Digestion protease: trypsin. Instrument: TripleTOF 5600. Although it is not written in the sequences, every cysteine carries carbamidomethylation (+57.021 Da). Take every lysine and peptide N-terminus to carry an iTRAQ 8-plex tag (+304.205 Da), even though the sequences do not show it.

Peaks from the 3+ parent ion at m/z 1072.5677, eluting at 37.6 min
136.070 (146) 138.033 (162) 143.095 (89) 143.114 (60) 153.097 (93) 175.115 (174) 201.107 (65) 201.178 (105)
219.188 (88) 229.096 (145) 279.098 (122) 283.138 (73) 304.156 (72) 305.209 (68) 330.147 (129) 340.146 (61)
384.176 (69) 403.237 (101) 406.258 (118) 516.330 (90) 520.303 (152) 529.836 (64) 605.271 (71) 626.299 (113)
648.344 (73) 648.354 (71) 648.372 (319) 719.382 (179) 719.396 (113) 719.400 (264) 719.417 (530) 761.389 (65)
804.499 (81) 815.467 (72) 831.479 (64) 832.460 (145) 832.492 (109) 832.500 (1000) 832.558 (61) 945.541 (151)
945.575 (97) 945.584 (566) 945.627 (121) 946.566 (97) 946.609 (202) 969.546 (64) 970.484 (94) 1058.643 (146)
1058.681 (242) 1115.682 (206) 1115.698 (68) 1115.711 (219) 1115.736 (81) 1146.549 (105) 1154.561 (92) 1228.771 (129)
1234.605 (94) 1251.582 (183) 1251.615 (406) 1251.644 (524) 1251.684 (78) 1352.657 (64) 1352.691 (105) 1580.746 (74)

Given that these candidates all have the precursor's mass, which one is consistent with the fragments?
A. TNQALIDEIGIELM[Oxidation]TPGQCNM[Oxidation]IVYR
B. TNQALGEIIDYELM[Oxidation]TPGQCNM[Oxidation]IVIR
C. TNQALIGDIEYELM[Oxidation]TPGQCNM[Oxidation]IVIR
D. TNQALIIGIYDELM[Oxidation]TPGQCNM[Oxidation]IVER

Answer: D
How many b and y ions does each candidate match? 6 for A, 5 for B, 6 for C and 12 for D.

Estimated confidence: good
Lower-ranked matches: TNQALIIGIYDELM[Oxidation]TP[Oxidation]GQCNMIVER (speculative)
Identified fragments (best match): y2 at 304.156; y3 at 403.237; y13 at 1580.746; b1 at 406.258; b2 at 520.303; b3 at 648.354; b4 at 719.400; b5 at 832.492; b6 at 945.575; b7 at 1058.643; b8 at 1115.682; b9 at 1228.771; b5-NH3 at 815.467